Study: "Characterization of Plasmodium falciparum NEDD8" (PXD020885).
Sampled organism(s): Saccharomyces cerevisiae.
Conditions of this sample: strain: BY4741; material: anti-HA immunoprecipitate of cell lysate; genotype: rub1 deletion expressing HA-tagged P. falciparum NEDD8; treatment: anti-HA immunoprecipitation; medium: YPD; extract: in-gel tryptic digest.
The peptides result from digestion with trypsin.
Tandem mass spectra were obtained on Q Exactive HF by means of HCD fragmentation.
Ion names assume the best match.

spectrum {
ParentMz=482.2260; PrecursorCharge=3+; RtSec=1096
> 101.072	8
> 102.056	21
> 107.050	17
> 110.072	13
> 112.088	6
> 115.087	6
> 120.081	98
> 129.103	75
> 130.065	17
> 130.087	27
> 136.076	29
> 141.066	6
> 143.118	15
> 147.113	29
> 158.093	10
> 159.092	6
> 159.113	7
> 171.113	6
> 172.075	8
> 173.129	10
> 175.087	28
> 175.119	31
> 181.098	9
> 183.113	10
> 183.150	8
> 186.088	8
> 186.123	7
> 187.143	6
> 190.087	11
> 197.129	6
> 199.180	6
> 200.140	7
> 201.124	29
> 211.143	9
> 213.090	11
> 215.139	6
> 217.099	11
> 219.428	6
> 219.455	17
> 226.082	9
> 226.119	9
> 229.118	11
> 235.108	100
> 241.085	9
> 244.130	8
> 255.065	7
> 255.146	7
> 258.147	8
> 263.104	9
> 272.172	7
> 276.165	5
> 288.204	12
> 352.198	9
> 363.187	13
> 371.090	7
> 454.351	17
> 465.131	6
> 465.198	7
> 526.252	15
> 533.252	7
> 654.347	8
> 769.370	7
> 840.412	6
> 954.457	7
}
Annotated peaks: 147.11 is y1, 363.19 is y3, 526.25 is y4, 654.35 is y5, 769.37 is y6, 840.41 is y7, 954.46 is y8, 263.10 is b2, 129.10 is y1-H2O, 130.09 is y1-NH3, 258.15 is y2-H2O, 533.25 is y9-H2O(2+), 235.11 is a2, 102.06 is imm(E), 120.08 is imm(F), 136.08 is imm(Y)
Call: DFVENADKYSEK [almost certain, 99%]
Modifications: none; Formula: C63H93N15O24; Monoisotopic mass: 1443.6518 Da; Precursor mass error: +3.0 ppm; Intensity explained: 48%; Organism: Saccharomyces cerevisiae; Neutral mass: 1443.656 Da; Stretches of unproven order: D1-F2, V3-E4, S10-E11